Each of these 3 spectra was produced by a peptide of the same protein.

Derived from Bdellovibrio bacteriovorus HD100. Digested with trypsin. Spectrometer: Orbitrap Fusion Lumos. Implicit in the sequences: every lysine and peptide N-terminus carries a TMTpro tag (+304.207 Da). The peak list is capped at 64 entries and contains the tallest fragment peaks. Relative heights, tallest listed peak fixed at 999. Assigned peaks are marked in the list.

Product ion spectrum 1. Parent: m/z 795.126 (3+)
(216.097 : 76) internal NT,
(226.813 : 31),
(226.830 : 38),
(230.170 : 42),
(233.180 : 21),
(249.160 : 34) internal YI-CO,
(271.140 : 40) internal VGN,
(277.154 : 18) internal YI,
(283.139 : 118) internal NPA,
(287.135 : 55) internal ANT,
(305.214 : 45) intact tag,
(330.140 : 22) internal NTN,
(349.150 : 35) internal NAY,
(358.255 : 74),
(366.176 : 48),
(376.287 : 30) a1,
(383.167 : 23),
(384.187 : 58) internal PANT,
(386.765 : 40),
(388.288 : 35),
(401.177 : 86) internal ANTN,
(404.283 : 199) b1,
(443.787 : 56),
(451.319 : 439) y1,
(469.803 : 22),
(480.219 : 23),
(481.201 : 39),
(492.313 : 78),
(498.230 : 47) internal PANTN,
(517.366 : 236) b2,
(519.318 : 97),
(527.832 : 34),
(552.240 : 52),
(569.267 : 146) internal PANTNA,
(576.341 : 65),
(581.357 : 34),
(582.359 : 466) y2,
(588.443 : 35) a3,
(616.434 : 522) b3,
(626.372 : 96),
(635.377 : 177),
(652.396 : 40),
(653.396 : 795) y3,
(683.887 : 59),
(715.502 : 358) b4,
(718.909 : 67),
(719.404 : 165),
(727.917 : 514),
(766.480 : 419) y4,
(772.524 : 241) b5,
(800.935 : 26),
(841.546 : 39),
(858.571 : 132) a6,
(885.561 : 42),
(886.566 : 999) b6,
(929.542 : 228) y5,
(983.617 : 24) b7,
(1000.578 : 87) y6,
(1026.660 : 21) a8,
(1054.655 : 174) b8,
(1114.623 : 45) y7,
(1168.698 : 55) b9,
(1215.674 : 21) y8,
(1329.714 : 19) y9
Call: VLVVGNPANTNAYIAMK 0.99

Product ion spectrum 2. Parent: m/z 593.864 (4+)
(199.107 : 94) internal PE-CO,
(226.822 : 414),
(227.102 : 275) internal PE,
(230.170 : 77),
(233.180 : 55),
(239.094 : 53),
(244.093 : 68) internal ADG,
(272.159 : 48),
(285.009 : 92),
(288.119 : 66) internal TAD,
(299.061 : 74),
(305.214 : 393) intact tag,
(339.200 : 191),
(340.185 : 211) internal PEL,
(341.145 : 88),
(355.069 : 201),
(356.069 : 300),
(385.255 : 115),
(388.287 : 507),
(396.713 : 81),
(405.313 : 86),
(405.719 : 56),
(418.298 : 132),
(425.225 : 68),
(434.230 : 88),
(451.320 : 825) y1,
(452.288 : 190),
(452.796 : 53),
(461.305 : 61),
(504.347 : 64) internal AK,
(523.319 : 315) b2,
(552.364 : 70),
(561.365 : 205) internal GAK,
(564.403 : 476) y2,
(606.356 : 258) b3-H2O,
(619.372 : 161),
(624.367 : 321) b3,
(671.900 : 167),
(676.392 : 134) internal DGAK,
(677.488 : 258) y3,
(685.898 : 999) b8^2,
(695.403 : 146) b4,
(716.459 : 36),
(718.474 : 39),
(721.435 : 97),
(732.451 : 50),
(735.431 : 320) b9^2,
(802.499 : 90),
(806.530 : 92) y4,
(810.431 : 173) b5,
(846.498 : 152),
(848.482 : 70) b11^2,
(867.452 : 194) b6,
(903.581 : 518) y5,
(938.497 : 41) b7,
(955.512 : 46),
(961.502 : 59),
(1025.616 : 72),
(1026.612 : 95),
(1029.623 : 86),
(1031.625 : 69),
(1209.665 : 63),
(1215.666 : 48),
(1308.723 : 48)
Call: FATADGAKVPELLK 0.99

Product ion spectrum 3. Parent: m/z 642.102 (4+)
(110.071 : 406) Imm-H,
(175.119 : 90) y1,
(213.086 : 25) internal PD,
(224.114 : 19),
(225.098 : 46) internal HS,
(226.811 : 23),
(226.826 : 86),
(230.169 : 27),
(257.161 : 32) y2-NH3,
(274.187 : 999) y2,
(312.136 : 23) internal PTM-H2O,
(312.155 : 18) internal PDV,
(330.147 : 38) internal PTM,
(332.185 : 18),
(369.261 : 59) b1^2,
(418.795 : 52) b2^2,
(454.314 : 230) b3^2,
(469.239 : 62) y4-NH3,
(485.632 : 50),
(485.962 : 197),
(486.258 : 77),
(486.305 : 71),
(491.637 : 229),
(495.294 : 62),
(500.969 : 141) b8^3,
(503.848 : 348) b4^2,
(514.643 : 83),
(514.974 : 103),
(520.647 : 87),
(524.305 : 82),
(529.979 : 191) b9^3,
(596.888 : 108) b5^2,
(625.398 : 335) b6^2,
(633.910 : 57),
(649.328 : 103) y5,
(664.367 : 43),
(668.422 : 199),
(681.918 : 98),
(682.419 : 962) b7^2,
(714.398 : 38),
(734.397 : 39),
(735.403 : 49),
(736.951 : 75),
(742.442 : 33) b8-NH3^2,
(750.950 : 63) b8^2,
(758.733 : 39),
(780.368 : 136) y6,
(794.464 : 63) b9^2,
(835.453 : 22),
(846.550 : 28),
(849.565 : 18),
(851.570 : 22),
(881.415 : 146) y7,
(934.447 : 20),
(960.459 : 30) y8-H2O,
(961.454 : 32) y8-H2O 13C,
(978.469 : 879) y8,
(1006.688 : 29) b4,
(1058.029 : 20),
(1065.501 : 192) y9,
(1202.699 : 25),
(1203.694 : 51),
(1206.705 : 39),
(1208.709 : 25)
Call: KVAVWGNHSPTMYPDVR 0.99

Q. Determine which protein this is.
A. Malate dehydrogenase (mdh, P61973).

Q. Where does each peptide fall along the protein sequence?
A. VLVVGNPANTNAYIAMK (128-144), KVAVWGNHSPTMYPDVR (185-201), FATADGAKVPELLK (202-215).

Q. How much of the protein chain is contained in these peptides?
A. Sequence coverage: 48/335 residues, 14%.